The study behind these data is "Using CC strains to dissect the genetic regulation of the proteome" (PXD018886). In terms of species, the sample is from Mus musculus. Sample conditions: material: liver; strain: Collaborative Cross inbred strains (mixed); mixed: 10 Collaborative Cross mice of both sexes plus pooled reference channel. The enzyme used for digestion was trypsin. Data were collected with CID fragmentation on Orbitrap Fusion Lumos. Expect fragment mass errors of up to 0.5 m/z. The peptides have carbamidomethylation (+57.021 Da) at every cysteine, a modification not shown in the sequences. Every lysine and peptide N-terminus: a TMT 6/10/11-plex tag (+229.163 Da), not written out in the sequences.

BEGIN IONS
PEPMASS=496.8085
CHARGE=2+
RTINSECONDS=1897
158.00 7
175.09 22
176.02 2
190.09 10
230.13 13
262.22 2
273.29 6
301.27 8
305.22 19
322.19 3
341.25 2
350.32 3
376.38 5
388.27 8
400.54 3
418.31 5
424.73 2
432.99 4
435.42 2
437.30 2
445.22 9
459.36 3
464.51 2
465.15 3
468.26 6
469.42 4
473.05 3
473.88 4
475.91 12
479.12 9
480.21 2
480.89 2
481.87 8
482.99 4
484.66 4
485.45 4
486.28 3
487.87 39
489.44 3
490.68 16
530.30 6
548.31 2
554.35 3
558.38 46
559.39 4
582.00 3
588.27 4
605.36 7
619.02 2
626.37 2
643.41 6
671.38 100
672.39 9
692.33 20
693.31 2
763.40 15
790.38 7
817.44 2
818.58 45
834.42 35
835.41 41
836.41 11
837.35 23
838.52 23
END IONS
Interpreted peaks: 175.09 is y1 | 322.19 is y2 | 548.31 is y4 | 605.36 is y5 | 692.33 is y6 | 301.27 is b1 | 388.27 is b2 | 445.22 is b3 | 558.38 is b4 | 671.38 is b5 | 818.58 is b6 | 305.22 is y2-NH3 | 418.31 is y3-NH3 | 273.29 is a1 | 643.41 is a5 | 487.87 is precursor-H2O++ | 559.39 is b4 13C | 672.39 is b5 13C | 693.31 is y6 13C
Peptide call: ASGLLFR
Confidence: 99%
PTMs: only the fixed ones
Formula: C43[13C]4H78N11[15N]O11
Calculated mass: 991.6018 Da
Share of listed intensity explained: 52%
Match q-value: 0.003
Species: Mus musculus
Order not fixed by the main ion series: none